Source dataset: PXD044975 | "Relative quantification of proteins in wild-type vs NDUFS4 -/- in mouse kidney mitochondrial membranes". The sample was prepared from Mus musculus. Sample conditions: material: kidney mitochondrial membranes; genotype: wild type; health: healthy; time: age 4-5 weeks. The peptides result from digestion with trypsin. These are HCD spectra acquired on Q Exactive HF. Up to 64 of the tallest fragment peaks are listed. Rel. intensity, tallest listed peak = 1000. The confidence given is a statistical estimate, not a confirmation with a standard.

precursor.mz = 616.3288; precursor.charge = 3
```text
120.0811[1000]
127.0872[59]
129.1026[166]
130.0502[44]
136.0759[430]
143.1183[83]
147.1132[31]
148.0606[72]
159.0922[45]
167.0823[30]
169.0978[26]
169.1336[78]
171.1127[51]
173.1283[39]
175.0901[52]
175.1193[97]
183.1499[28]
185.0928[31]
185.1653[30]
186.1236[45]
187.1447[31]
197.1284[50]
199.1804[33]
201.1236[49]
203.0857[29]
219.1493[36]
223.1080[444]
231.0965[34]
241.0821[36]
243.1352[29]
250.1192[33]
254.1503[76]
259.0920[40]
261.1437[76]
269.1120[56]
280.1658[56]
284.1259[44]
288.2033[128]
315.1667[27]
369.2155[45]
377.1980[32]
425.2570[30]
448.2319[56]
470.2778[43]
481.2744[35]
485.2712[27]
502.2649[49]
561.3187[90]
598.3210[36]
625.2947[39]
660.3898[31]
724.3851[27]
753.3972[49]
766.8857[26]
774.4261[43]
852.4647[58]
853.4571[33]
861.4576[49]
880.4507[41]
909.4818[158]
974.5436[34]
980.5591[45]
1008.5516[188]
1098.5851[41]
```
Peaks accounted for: 120.08 [imm(F)], 136.08 [imm(Y)], 254.15 [int PVG], 269.11 [y2], 481.27 [int PVGLN], 485.27 [b8^2+], 598.32 [b10^2+], 724.39 [b13-NH3^2+], 852.46 [b7-H2O], 1098.59 [b9]
Leading candidate: KLHMVNFVEPVGLNYS (30%) or something else (70%)
Measured neutral mass: 1845.965 Da